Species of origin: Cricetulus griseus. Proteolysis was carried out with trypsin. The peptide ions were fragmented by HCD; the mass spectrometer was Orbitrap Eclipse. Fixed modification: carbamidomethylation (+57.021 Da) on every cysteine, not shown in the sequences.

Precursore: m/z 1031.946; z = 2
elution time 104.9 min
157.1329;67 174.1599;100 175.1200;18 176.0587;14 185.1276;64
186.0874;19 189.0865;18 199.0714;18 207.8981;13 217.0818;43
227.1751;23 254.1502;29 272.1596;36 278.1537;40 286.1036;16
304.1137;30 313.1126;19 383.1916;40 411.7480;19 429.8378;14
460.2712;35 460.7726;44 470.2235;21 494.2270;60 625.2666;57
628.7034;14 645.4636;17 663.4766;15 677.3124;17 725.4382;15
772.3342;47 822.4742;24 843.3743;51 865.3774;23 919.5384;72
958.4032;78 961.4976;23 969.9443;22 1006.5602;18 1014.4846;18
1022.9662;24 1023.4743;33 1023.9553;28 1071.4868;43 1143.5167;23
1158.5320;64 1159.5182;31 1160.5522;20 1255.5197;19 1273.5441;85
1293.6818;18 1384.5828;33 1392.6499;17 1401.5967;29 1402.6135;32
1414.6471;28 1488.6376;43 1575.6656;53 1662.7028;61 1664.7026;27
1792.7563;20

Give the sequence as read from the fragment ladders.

The 2+ precursor ion, m/z 1031.946, has neutral mass 2061.877 Da.

For the y series, read from the C-terminus and start from water plus a proton (19.018):
y2 278.1537: +259.1359 = tentatively K + M, order unknown
y4 494.2270: +216.0733 = tentatively D + T, or E + S, order unknown
y5 625.2666: +131.0396 = M
y6 772.3342: +147.0676 = F
y7 843.3743: +71.0401 = A
y8 958.4032: +115.0289 = D
y9 1071.4868: +113.0836 = L/I
y10 1158.5320: +87.0452 = S
y11 1273.5441: +115.0121 = D
y12 1401.5967: +128.0526 = Q
y13 1488.6376: +87.0409 = S
y14 1575.6656: +87.0280 = S
y15 1662.7028: +87.0372 = S
Delta mass, final y ion to intact peptide (MH+): 400.18 = a gap of unknown composition

The b ions, taken from the N-terminus, build up from a proton (1.007):
b2 185.1276: +184.1203 = tentatively A + L/I, order unknown
b3 272.1596: +87.0320 = S

b 272.1596 plus y 1662.7028 differs from the neutral mass plus two protons by 129.03 = E

Result: <184.1203>SESSSQDSLDAFM<216.0733><259.1359>, incomplete where a mass is shown. Mass does not tell L from I, so L stands for either.

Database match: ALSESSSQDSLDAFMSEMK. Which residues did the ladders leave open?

AL accounts for the 184.1203 gap (calc. 184.121).
SE accounts for the 216.0733 gap (calc. 216.075).
MK accounts for the 259.1359 gap (calc. 259.135).
Calculated mass 2061.887 Da; observed 2061.877 Da.

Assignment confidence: near certain
Annotation:
- y2, 278.1537
- y4, 494.2270
- y5, 625.2666
- y6, 772.3342
- y7, 843.3743
- y8, 958.4032
- y9, 1071.4868
- y10, 1158.5320
- y11, 1273.5441
- y12, 1401.5967
- y13, 1488.6376
- y14, 1575.6656
- y15, 1662.7028
- b2, 185.1276
- b3, 272.1596
- y11-H2O, 1255.5197
- y12-NH3, 1384.5828
- b3-H2O, 254.1502
- b4-H2O, 383.1916
- b5-H2O, 470.2235
- a2, 157.1329
- internal-SE-CO, 189.0865
- internal-SE-H2O, 199.0714
- internal-SE, 217.0818
- internal-SES-H2O, 286.1036
- internal-SES, 304.1137